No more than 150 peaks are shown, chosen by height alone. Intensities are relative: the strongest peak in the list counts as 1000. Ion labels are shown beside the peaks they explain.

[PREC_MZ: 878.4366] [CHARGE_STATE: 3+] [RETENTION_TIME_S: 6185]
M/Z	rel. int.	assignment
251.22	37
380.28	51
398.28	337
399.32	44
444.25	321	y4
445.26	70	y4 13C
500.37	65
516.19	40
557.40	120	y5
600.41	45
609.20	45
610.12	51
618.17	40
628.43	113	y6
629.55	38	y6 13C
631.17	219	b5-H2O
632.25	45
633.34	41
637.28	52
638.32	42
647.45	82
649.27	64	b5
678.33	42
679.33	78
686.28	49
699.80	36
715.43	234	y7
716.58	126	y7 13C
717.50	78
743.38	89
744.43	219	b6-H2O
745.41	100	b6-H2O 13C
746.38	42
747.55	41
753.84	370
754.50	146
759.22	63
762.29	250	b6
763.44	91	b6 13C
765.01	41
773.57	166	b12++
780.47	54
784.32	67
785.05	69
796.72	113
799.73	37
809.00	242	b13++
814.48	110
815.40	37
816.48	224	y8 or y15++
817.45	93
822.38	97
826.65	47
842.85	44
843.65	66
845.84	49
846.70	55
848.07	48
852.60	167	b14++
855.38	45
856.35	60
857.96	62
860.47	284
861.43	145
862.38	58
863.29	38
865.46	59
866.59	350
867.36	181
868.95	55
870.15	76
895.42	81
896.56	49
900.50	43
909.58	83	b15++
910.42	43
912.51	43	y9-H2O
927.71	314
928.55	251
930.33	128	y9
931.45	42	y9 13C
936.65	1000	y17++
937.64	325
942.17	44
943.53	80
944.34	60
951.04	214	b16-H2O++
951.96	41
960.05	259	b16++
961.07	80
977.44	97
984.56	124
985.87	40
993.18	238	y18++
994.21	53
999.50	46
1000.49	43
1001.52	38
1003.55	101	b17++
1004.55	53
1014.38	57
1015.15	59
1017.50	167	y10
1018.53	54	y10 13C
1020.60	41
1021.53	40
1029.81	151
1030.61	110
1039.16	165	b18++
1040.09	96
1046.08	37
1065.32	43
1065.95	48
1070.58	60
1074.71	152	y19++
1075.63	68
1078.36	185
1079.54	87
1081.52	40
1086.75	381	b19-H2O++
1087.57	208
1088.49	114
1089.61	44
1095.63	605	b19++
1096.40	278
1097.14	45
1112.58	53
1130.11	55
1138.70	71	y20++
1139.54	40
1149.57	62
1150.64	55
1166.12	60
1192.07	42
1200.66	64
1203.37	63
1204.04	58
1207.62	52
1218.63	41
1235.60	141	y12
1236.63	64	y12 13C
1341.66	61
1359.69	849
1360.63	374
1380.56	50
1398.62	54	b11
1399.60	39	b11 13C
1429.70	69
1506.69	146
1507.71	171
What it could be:
1. EVEQYIPE[Methyl]HC[Carbamidomethyl]VFASNTSALPISK	85%
2. something unlisted	15%
Modified residues: methylation on E8 and carbamidomethylation on C10
Calculated mass: 2632.2843 Da
Precursor error: +1.4 ppm
Bond coverage: 13 of 22
Measured neutral mass: 2632.288 Da
Order taken from the database: E1-E3, P7-V11, P20-K23

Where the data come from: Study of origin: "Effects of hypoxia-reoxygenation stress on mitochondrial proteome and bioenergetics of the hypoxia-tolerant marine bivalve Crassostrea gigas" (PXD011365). The analysed material came from Magallana gigas. The sample: material: gill mitochondria; extract: phosphoprotein-enriched mitochondrial proteins. Protein digestion was performed with trypsin. Fragmentation technique: CID. Fragments were measured at unit resolution, so match them within 0.5 m/z.